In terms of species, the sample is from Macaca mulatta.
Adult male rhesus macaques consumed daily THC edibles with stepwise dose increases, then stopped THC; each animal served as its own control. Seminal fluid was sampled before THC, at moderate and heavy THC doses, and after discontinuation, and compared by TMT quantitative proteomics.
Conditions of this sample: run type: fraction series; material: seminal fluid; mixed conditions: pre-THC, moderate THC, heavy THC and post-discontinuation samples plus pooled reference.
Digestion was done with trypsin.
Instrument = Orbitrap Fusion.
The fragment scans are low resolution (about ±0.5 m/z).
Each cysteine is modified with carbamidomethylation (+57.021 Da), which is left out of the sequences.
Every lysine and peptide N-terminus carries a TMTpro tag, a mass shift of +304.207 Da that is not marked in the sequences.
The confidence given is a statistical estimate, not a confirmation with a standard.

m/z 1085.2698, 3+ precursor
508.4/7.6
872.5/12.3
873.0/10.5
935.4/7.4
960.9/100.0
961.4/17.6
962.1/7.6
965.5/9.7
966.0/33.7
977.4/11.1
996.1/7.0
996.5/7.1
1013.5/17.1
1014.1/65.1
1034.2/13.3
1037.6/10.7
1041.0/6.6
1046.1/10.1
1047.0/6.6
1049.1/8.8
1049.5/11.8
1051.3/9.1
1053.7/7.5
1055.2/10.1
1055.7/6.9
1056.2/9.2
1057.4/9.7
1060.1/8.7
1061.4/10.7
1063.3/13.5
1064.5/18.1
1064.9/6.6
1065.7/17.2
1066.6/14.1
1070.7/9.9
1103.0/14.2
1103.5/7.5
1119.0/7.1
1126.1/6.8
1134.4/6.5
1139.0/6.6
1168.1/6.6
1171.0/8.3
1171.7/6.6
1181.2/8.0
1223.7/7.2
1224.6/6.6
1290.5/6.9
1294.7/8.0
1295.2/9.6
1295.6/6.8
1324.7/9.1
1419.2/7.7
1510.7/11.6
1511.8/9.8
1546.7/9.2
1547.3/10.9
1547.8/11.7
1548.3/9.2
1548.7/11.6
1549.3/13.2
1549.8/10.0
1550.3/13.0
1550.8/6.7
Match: ITFPVDFVTADKFDENAQVGK (prob. 99%)
Modifications: only the fixed ones | Calculated mass: 3252.7852 Da | Bond coverage: 7 of 20 | Order not fixed by the main ion series: I1-F3, P4-D6, F7-V8, A10-D11, K12-D14, E15-V19, G20-K21
Annotation: 508.4 = y2, 872.5 = y10 2+, 966.0 = y12 2+, 977.4 = b6, 1049.5 = y7, 1103.0 = b14 2+, 1139.0 = y15 2+, 1223.7 = b8, 1295.2 = y18 2+, 1324.7 = b9, 1510.7 = b11, 1511.8 = b11 iso1